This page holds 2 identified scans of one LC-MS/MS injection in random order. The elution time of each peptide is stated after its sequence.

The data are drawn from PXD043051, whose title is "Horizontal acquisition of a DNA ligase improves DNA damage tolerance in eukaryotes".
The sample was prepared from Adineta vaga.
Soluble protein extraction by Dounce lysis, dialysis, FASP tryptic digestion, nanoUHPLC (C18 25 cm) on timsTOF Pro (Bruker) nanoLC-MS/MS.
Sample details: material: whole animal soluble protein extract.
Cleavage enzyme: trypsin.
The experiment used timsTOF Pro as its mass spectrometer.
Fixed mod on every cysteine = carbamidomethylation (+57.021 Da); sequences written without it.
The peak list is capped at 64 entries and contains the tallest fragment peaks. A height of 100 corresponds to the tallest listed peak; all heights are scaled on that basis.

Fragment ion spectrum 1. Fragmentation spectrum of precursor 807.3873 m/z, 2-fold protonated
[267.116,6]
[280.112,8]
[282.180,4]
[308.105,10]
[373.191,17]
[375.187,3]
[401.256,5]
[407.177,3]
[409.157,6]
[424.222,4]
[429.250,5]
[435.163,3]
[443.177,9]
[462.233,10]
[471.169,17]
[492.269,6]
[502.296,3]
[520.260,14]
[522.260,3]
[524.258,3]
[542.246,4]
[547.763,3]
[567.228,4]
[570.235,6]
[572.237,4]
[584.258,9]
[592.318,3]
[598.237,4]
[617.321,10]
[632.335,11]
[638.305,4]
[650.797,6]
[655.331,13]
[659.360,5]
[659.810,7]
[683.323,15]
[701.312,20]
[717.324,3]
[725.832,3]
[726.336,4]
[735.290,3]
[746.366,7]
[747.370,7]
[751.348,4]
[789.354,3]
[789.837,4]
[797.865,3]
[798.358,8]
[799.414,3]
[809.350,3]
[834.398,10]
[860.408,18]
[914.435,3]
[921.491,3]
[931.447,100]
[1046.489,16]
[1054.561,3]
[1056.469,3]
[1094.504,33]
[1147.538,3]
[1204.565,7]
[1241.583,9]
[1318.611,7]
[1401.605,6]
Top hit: IVCFYPSDAVSAER
Conf.: 99%
Other candidates: none found
Interpreted peaks:
280.112,int(CF-CO)
308.105,int(CF)
373.191,b3+
407.177,int(VCF)
462.233,y4+
471.169,int(CFY)
520.260,b4+
547.763,y10++
570.235,int(VCFY)
632.335,y6+
655.331,a5+
683.323,b5+
701.312,y12++
747.370,y7+
834.398,y8+
931.447,y9+
1094.504,y10+
1241.583,y11+
1401.605,y12+
Retention time: 53.3 min

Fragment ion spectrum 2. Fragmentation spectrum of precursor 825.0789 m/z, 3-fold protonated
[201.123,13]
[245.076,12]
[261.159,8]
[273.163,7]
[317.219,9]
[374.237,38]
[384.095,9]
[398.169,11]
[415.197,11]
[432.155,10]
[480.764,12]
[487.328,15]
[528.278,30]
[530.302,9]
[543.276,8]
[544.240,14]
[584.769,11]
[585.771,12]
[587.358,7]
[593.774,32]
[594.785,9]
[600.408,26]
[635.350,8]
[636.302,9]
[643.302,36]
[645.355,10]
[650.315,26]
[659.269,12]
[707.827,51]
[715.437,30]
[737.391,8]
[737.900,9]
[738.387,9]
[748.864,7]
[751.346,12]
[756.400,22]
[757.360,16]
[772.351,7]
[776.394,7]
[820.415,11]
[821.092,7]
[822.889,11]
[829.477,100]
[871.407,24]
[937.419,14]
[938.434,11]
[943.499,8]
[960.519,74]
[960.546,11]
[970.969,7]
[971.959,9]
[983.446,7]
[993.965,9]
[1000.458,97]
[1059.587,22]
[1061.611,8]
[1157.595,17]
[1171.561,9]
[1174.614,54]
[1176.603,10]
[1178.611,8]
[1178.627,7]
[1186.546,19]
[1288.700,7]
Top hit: KDGNIDLDEWLDVMNDIIGGLK
Conf.: 99%
Other candidates: none found
Interpreted peaks:
245.076,int(DE)
317.219,y3+
374.237,y4+
398.169,b4-NH3+
415.197,b4+
480.764,y9++
487.328,y5+
528.278,b5+
530.302,y10++
544.240,int(LDEW)
584.769,b10-H2O++
593.774,b10++
600.408,y6+
635.350,y12-H2O++
643.302,b6+
650.315,b11++
707.827,b12++
715.437,y7+
737.391,y13++
738.387,b7-H2O+
756.400,b7+
757.360,b13++
822.889,b14++
829.477,y8+
871.407,b8+
937.419,b16++
943.499,y9-NH3+
960.519,y9+
983.446,b9-NH3+
993.965,b17++
1000.458,b9+
1059.587,y10+
1157.595,y11-NH3+
1174.614,y11+
1186.546,b10+
Retention time: 101.2 min